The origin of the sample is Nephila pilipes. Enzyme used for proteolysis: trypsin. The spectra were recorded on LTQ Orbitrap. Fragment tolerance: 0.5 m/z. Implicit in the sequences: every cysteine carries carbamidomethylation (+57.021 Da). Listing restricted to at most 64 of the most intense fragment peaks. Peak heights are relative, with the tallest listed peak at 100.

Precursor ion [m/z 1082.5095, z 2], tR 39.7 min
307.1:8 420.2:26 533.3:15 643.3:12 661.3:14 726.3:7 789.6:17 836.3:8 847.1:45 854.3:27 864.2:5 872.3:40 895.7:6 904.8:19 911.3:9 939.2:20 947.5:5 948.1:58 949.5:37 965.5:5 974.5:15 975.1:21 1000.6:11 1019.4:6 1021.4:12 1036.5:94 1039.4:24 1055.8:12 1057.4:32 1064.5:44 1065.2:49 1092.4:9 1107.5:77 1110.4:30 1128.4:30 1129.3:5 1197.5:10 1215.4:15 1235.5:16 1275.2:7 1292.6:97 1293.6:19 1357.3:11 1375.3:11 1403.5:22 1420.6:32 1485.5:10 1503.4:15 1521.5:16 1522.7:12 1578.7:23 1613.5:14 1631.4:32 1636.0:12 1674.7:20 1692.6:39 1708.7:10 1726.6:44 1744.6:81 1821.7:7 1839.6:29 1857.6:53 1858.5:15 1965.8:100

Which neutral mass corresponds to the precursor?
The expression (m/z − 1.00728) × 2 evaluates to 2163.004 Da.

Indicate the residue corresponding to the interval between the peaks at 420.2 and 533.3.
The gap equals 113.1 and corresponds to leucine or isoleucine (L/I), which has a residue mass of 113.1.

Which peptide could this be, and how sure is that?
VVASDGGGTQGQASCQQILCK [secure]

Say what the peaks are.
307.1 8 y2
420.2 26 y3
533.3 15 y4
643.3 12 b8
661.3 14 y5
726.3 7 b9-18
789.6 17 y6 or y14^2+
836.3 8 unassigned
847.1 45 y16^2+
854.3 27 b10-18
864.2 5 unassigned
872.3 40 b10
895.7 6 unassigned
904.8 19 y17^2+
911.3 9 b11-18
939.2 20 unassigned
947.5 5 unassigned
948.1 58 y18^2+
949.5 37 y7
965.5 5 unassigned
974.5 15 y19-18^2+
975.1 21 unassigned
1000.6 11 unassigned
1019.4 6 y8-17
1021.4 12 unassigned
1036.5 94 y8
1039.4 24 b12-18
1055.8 12 unassigned
1057.4 32 b12
1064.5 44 unassigned
1065.2 49 unassigned
1092.4 9 unassigned
1107.5 77 y9
1110.4 30 b13-18
1128.4 30 b13
1129.3 5 b13 M+1
1197.5 10 b14-18
1215.4 15 b14
1235.5 16 y10
1275.2 7 unassigned
1292.6 97 y11
1293.6 19 y11 M+1
1357.3 11 b15-18
1375.3 11 b15
1403.5 22 y12-17
1420.6 32 y12
1485.5 10 b16-18
1503.4 15 b16
1521.5 16 y13
1522.7 12 y13 M+1
1578.7 23 y14
1613.5 14 b17-18
1631.4 32 b17
1636.0 12 unassigned
1674.7 20 y16-18
1692.6 39 y16
1708.7 10 unassigned
1726.6 44 b18-18
1744.6 81 b18
1821.7 7 unassigned
1839.6 29 b19-18
1857.6 53 b19
1858.5 15 b19 M+1
1965.8 100 y19

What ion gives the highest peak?
The signal at m/z 1965.8 corresponds to y19, namely the last 19 residues (ASDGGGTQGQASCQQILCK), charge 1+.